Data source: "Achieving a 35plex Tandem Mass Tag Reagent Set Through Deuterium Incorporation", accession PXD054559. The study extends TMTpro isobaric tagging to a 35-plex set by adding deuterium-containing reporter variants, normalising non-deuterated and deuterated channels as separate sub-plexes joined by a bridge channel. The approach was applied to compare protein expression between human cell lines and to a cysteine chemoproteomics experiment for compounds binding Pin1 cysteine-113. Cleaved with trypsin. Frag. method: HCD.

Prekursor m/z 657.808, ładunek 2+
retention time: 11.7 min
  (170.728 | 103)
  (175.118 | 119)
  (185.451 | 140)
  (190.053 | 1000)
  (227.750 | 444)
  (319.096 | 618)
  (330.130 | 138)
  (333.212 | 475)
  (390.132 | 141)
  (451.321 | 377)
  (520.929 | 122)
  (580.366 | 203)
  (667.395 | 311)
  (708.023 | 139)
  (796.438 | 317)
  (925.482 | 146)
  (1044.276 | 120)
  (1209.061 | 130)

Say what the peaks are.
451.32 is y1 +K[TMTpro]; 580.37 is y2 +E; 667.40 is y3 +S; 796.44 is y4 +E; 925.48 is y5 +E; 190.05 is b1 +[Acetyl]-M[Oxidation]; 319.10 is b2 +E; 390.13 is b3 +A; 330.13 is internal EAE

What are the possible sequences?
{"[Acetyl]-M[Oxidation]EAEESEK[TMTpro]": "99%"}